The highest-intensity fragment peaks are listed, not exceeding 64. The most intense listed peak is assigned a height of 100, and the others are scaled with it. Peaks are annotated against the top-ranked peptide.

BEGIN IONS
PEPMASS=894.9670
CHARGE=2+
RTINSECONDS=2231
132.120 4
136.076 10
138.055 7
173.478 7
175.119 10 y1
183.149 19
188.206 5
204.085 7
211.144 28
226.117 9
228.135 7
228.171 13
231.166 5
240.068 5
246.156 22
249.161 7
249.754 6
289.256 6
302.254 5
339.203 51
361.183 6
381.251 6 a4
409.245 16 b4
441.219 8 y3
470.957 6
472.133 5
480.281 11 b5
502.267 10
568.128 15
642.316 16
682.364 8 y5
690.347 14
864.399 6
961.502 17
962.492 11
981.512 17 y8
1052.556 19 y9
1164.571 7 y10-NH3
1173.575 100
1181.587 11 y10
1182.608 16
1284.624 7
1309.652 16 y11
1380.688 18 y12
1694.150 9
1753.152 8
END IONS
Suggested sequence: (-17.03)-QAIIAQEAGELQLHER (50%) or (-17.03)-QALIAQEAGELQLHER (50%)
Observed mass: 1787.919 Da

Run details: The enzyme used for digestion was trypsin. Spectra from Q Exactive HF, fragmentation method HCD.